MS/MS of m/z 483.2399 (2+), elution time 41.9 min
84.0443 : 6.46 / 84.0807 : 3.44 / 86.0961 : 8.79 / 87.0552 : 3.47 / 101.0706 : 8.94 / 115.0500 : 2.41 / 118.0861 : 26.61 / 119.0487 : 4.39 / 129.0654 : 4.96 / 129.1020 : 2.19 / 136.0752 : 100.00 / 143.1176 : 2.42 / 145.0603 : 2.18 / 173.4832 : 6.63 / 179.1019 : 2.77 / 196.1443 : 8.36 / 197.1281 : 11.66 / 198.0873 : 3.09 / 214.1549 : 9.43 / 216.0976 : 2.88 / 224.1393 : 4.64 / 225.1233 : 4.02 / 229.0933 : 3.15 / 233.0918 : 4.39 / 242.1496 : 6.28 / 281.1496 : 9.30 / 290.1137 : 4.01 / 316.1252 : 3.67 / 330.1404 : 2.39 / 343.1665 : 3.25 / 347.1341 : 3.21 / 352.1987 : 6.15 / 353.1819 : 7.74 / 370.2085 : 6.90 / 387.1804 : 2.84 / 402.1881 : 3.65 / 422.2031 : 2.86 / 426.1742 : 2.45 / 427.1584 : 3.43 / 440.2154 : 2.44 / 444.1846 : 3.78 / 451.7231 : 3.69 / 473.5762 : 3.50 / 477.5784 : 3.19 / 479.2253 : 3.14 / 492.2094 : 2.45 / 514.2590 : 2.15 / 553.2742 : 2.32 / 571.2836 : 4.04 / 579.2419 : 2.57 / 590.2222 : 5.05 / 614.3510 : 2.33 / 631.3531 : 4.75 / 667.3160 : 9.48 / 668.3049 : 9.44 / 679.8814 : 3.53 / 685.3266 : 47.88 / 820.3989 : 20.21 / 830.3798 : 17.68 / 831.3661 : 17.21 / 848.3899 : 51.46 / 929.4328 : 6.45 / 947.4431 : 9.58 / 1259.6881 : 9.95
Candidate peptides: {"QIQSGGNYV": "very high"}
Mods: none
Elemental formula: C41H64N12O15
Monoisotopic mass: 964.4614 Da
Precursor error: +4.0 ppm
Explained intensity: 75%
Backbone bonds with an ion: 6 of 8
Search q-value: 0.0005
From protein: Doublecortin domain-containing protein 2 (DCDC2, Q9UHG0)
Species: Homo sapiens
Observed mass: 964.465 Da
Ion assignments: y1 at 118.09, y2 at 281.15, b2 at 242.15, b3 at 370.21, b5 at 514.26, b6 at 571.28, b7 at 685.33, b8 at 848.39, y5-NH3 at 492.21, y6-NH3 at 579.24, b2-H2O at 224.14, b2-NH3 at 225.12, b3-H2O at 352.20, b3-NH3 at 353.18, b4-NH3 at 440.22, b6-H2O at 553.27, b7-H2O at 667.32, b7-NH3 at 668.30, b8-H2O at 830.38, b8-NH3 at 831.37, a1 at 101.07, a2 at 214.15, a8 at 820.40, int. GG at 115.05, int. SG at 145.06, int. QS-H2O at 198.09, int. QS at 216.10, int. GGN at 229.09, int. SGGN at 316.13, int. QSGG at 330.14, imm(Q-NH3) at 84.04, imm(L/I) at 86.10, imm(N) at 87.06, imm(Y) at 136.08

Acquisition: Origin (species): Homo sapiens. Sample details: run type: fraction series; strain: SK-N-MC expressing HLA-A*02:01; material: cells; health: Ewing sarcoma; treatment: untreated; extract: HLA class I peptides (bb7.2 immunoprecipitation); fraction: 1. Protease treatment was omitted before the peptides were measured. Acquisition was done on Orbitrap Fusion.